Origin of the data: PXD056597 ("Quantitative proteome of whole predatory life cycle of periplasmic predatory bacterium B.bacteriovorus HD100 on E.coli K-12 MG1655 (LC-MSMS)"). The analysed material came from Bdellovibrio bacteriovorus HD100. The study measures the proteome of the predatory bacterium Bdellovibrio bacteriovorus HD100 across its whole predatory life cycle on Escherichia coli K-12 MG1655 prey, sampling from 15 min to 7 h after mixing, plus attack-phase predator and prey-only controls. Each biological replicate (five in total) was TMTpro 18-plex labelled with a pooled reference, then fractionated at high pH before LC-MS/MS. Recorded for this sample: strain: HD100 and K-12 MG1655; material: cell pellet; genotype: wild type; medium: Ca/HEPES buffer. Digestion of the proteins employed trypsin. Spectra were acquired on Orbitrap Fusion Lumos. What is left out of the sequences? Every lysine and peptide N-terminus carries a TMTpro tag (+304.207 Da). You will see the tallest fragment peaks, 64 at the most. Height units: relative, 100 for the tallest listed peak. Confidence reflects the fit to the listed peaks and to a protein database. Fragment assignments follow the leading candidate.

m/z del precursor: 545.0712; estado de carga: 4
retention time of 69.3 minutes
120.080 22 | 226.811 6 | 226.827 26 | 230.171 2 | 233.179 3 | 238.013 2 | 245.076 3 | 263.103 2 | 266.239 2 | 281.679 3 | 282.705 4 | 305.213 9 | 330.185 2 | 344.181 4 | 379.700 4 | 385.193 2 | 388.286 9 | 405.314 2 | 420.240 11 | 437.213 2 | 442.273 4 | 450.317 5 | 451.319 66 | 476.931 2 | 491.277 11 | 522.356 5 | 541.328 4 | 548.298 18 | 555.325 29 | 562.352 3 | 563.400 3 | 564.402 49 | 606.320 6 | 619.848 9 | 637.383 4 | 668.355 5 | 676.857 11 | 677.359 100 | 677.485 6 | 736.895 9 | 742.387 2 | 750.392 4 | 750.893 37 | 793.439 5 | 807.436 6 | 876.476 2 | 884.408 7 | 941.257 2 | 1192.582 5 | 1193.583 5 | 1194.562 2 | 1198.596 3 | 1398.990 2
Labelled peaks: 451.319 is y1 +K; 564.402 is y2 +L; 282.705 is y2 2+; 677.485 is y3 +L; 420.240 is b1 +D; 491.277 is b2 +A; 548.298 is b3 +G; 555.325 is b5 2+ +EK; 619.848 is b6 2+ +E; 677.359 is b7 2+ +D; 750.893 is b8 2+ +F; 807.436 is b9 2+ +L; 668.355 is b7-H2O 2+; 742.387 is b8-NH3 2+; 245.076 is int(ED); 263.103 is int(DF); 562.352 is int(EK); 120.080 is F immonium; 305.213 is whole tag
Interpretation: DAGEKEDFLLK [0.99]
Modified residues: only the fixed ones
Molecular formula: C80[13C]21H164N16[15N]6O29
Calculated monoisotopic mass: 2176.2561 Da
Mass error: -0.2 ppm
Matched intensity: 71%
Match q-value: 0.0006
Protein: KAP NTPase domain-containing protein (Bd0194, Q6MR98)
Order taken from the database: E4-K5